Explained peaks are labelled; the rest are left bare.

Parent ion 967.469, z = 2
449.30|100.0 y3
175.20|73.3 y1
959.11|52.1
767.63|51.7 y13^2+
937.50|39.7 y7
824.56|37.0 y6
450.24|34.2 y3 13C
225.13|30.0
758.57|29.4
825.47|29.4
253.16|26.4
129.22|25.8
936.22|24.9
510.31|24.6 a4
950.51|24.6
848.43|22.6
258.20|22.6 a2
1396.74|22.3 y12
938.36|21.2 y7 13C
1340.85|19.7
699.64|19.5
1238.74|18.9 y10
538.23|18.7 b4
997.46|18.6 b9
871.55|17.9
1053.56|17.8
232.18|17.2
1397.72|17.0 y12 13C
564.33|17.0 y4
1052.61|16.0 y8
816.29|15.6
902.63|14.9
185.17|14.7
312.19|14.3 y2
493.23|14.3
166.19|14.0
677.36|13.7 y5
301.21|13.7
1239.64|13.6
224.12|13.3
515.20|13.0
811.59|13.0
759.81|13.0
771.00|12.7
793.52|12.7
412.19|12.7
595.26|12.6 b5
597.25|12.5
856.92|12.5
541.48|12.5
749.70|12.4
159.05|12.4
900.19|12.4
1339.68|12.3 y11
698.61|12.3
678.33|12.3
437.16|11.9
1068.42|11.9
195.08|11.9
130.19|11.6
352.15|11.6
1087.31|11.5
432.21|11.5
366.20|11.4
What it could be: {"WVDHGTSVDLFLDHHR": "99%"}
Molecular formula: C87H124N26O25; Monoisotopic mass: 1932.9231 Da; Intensity explained: 44%; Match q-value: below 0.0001; Precursor neutral mass: 1932.923 Da; Stretches of unproven order: W1-D3, S7-V8

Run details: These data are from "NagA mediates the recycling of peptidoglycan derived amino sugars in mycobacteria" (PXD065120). Source organism: Mycolicibacterium smegmatis. Sample details: material: whole cells; medium: Middlebrook 7H9; time: mid-exponential phase (OD600 0.8); genotype: nagA deletion mutant. The sample was digested using trypsin. The experiment used Orbitrap Fusion as its mass spectrometer. Fragment m/z values are accurate only to about 0.5.